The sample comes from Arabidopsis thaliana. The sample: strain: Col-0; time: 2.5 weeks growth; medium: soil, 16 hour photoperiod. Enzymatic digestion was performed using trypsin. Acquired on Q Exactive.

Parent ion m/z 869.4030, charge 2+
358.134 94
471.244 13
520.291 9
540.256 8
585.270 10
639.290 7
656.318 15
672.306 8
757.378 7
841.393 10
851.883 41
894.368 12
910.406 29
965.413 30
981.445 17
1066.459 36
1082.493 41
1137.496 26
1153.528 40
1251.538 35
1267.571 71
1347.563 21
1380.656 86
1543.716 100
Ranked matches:
- GHYLNATAGTCEEMIK (prob. 0.50)
- GHYLNATAGTCEEMLK (prob. 0.50)
Neutral mass: 1736.791 Da
Annotation, taking the likeliest candidate: b4 = 471.244, b5 = 585.270, b6-NH3 = 639.290, b6 = 656.318, y8 = 910.406, y9 = 981.445, y10 = 1082.493, y11 = 1153.528, y12 = 1267.571, b13 = 1347.563, y13 = 1380.656, y14 = 1543.716